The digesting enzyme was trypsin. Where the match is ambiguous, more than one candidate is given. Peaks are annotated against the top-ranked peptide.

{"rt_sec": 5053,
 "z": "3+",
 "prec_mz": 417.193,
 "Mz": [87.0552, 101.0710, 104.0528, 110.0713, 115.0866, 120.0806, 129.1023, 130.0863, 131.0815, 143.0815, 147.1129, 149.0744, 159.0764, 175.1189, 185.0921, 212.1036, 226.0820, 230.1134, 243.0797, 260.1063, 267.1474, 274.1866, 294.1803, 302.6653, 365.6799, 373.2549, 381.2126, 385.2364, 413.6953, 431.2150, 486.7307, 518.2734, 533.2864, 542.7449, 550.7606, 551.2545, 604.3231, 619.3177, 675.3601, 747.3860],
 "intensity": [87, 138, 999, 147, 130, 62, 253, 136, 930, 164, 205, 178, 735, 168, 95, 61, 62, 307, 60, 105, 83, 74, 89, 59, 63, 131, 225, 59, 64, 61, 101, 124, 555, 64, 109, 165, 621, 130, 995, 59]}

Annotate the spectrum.
y(1) at 147.1129; y(2) at 294.1803; y(3) at 381.2126; y(4) at 518.2734; y(5) at 619.3177; y(6) at 747.3860; y(7)^2 at 431.2150; b(2) at 260.1063; y(1)-18 at 129.1023; y(1)-17 at 130.0863; y(6)-17^2 at 365.6799; y(8)-18^2 at 486.7307; y(9)-18^2 at 550.7606; y(9)-17^2 at 551.2545; b(2)-17 at 243.0797; immonium N at 87.0552; immonium Q at 101.0710; immonium M at 104.0528; immonium H at 110.0713; immonium F at 120.0806

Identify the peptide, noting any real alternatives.
MQENQTHSFK
Confidence: firm

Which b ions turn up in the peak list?
b2.

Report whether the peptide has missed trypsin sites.
Zero.